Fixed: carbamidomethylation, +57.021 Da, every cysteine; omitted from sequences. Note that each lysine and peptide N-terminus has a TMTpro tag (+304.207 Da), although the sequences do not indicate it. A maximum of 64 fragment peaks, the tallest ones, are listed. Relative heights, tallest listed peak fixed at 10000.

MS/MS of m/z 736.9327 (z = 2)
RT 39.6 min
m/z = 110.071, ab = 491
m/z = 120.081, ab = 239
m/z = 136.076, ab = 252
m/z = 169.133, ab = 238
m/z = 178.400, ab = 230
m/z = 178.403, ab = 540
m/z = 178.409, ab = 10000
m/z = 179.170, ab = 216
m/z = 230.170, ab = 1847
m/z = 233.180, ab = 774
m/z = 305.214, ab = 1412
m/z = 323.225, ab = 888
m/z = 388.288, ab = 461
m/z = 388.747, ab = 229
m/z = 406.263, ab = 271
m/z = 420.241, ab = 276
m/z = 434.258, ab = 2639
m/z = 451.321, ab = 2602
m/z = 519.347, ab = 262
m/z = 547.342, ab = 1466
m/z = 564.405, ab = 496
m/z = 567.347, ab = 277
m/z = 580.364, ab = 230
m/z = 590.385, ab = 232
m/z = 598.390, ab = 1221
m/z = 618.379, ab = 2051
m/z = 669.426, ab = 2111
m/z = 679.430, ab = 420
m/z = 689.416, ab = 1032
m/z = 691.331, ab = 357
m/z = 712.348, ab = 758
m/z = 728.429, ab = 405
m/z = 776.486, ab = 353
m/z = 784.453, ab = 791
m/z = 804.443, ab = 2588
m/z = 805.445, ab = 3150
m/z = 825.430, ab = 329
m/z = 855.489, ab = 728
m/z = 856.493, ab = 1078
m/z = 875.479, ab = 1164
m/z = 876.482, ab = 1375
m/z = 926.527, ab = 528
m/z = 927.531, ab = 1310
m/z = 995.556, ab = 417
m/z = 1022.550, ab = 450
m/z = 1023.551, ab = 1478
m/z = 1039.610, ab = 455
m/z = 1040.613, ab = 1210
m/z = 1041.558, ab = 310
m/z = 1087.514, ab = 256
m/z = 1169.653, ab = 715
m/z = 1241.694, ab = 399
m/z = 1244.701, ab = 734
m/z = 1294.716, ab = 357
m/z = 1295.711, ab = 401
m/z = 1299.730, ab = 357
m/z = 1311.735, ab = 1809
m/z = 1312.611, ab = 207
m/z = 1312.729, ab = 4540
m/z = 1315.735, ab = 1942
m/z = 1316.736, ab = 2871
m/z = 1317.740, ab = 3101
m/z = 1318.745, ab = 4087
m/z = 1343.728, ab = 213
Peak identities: 451.321 -> y1 +K, 598.390 -> y2 +F, 669.426 -> y3 +A, 784.453 -> y4 +D, 855.489 -> y5 +A, 926.527 -> y6 +A, 1039.610 -> y7 +L, 434.258 -> b1 +E, 547.342 -> b2 +L, 618.379 -> b3 +A, 689.416 -> b4 +A, 804.443 -> b5 +D, 875.479 -> b6 +A, 1022.550 -> b7 +F, 406.263 -> a1, 519.347 -> a2, 590.385 -> a3, 120.081 -> F immonium, 305.214 -> intact tag
Plausible peptides:
1) ELAADAFK | very strong, 99%
Formula: C55[13C]14H111N11[15N]4O19; Theoretical neutral mass: 1471.8532 Da; Mass error: -1.6 ppm; Share of listed intensity explained: 30%; From protein: Glucosidase 2 subunit beta (PRKCSH, P14314); Position in protein: 212-219; Measured neutral mass: 1471.851 Da; Residues whose order the peaks leave open: none

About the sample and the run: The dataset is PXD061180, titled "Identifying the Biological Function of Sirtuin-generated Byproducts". Sampled organism(s): Homo sapiens. Enzymatic digestion was performed using trypsin. Mass spectrometer Orbitrap Fusion Lumos, fragmentation HCD.